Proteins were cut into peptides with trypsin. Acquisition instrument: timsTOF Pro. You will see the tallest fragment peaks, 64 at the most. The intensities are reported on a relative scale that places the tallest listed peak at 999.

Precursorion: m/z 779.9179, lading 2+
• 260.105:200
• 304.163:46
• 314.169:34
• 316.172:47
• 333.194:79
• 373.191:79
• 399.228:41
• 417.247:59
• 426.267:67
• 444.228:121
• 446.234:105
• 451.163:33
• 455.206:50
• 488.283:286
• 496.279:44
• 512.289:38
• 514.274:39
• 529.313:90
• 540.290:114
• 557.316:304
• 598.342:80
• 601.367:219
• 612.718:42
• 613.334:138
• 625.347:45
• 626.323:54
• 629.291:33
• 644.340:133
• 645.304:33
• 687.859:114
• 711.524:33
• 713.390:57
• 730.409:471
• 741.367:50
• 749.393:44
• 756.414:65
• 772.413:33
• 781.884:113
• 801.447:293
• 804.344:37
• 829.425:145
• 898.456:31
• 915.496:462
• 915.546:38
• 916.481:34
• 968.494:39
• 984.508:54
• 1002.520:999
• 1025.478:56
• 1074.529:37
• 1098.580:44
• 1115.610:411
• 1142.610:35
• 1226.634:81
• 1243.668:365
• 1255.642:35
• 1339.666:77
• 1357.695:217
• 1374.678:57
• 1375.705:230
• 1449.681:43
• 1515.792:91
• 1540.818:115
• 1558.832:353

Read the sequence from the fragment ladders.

Taking the precursor at m/z 779.9179 with its charge of 2+, we get a neutral mass of 1557.821 Da.

Start at 19.018 (water plus a proton) and follow the y series from the C-terminus:
y2 304.163: +285.145 = a gap consistent with E + R, or V + W
y3 417.247: +113.084 = L/I
y4 488.283: +71.036 = A
y5 601.367: +113.084 = L/I
y6 730.409: +129.042 = E
y7 801.447: +71.038 = A
y8 915.496: +114.049 = N
y9 1002.520: +87.024 = S
y10 1115.610: +113.090 = L/I
y11 1243.668: +128.058 = Q
Difference between MH+ and the last y ion: 315.16 = an unread stretch

b series, N-terminal end first, starting from the mass of a proton (1.007):
b? 316.172: +315.165 = an unread stretch
b? 444.228: +128.056 = Q
b? 557.316: +113.088 = L/I
b? 644.340: +87.024 = S
b? 829.425: +185.085 = a gap consistent with A + N, or G + Q

That gives (315.165 Da)QLSNAELAL(285.145 Da); these steps do not settle the rest. Any L could be I.

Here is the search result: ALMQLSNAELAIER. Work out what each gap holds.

315.165 = ALM (calculated 315.162)
285.145 = ER (calculated 285.144)
Peptide mass: 1557.818 Da (calculated).

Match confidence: 99%
Ions assigned:
y9: 1002.520
y6: 730.409
y8: 915.496
y10: 1115.610
y11: 1243.668
prec: 1558.832
b5: 557.316
y7: 801.447
y4: 488.283
y5: 601.367
y12-NH3: 1357.695
int MQ: 260.105
b8: 829.425
y11-H2O++: 613.334
b6: 644.340
b4: 444.228
y12++: 687.859
b5-NH3: 540.290
y11-NH3: 1226.634
int LMQ: 373.191
y3: 417.247
y6-NH3: 713.390
y9-H2O: 984.508
b7-NH3: 741.367
b3: 316.172
y2: 304.163
y10-NH3: 1098.580
int AEL: 314.169
y8-NH3: 898.456